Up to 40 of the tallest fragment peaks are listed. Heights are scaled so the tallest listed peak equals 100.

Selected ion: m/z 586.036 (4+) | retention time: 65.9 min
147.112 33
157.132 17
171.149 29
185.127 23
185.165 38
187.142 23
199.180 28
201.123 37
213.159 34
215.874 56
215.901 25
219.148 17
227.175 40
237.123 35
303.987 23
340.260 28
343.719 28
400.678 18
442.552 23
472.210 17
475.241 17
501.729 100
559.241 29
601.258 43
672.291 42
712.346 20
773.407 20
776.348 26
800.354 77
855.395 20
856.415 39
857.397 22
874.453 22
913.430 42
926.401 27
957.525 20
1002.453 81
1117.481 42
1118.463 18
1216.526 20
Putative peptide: AREDEAQLLVVDPETDEHFK, probability 0.99
Chemical formula: C101H157N27O37; Calculated monoisotopic mass: 2340.1234 Da; Bonds covered: 10 of 19; Residues the ladder does not order: A1-D4, L9-V10, P13-E14, T15-F19
Labelled peaks:
501.729,y8^2
1002.453,y8
800.354,b7
601.258,b5
1117.481,y9
672.291,b6
913.430,b8
227.175,internal LL
185.165,internal LV-CO
213.159,internal LV
147.112,y1
559.241,y9^2
199.180,internal LL-CO
776.348,y6
1216.526,y10
400.678,b7^2
472.210,b4

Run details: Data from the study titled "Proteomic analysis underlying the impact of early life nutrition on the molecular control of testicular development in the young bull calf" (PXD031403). The sample was sourced from Bos taurus. Enzyme: trypsin. The peptide ions were fragmented by HCD; the mass spectrometer was Q Exactive.